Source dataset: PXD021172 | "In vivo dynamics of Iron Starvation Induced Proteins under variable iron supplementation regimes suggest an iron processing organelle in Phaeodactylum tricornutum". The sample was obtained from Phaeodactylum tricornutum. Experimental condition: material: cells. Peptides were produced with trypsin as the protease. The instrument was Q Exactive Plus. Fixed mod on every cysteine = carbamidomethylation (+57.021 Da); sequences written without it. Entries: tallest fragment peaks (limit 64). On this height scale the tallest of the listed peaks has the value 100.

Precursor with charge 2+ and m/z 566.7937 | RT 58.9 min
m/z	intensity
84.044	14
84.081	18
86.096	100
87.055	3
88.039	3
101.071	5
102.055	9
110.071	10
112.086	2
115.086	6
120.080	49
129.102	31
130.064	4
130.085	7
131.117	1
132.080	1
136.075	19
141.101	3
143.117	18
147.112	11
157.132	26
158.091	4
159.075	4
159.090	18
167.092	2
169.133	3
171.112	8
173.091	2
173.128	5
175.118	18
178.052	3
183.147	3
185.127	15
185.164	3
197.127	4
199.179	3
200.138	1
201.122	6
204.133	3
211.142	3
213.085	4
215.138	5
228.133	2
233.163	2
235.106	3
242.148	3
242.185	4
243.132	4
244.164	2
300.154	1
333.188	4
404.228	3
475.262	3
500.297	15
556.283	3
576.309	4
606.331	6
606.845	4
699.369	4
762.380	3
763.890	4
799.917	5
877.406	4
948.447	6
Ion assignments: [(147.112, "y1"), (333.188, "y2"), (404.228, "y3"), (475.262, "y4"), (576.309, "y5"), (762.380, "y6"), (877.406, "y7"), (948.447, "y8"), (185.127, "b2"), (129.102, "y1-H2O"), (130.085, "y1-NH3"), (157.132, "a2"), (300.154, "int(LAD)"), (84.081, "immonium K-NH3"), (86.096, "immonium L/I"), (88.039, "immonium D"), (159.090, "immonium W")]
Call: ALADWTAAWK
Match probability: 0.99
Competing matches: none
Mods: none
Chemical formula: C54H77N13O14
Precursor error: +1.4 ppm
Share of listed intensity explained: 47%
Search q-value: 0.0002
Protein match: USP domain-containing protein (PTTT1_LOCUS12765, A0A8J9T909)
Residues: 646-655
Observed mass: 1131.573 Da